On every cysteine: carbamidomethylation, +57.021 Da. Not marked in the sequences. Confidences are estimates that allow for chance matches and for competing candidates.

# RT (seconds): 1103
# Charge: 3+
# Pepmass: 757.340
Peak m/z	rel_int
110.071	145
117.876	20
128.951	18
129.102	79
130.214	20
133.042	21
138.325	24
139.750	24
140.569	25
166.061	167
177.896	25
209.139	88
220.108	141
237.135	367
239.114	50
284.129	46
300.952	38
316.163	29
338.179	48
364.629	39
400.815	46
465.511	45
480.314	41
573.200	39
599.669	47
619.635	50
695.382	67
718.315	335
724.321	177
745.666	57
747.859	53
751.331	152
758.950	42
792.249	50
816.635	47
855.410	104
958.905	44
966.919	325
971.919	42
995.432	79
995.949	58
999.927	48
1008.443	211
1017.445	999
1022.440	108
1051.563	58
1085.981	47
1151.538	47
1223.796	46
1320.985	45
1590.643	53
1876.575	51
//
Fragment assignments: y17^2+ = 1017.445, b2 = 237.135, y16^2+ = 966.919, y17-H2O^2+ = 1008.443, y18^3+ = 724.321, prec-H2O^3+ = 751.331, imm. H = 110.071, y7 = 855.410, a2 = 209.139, y6 = 695.382, y13 = 1590.643, int HT = 239.114, b3 = 338.179, y18^2+ = 1085.981, imm. C(cam) = 133.042
Proposed sequence: VHTGERPYECGECGKTFSR
Chance of being right: 90%
Modifications: only the fixed ones
Molecular formula: C94H144N30O32S2
Calculated mass: 2269.0004 Da

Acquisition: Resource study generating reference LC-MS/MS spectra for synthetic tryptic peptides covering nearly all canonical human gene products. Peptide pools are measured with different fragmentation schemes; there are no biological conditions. Conditions of this sample: run type: standard. MS/MS fragmentation: HCD. Origin: chemical peptide synthesis.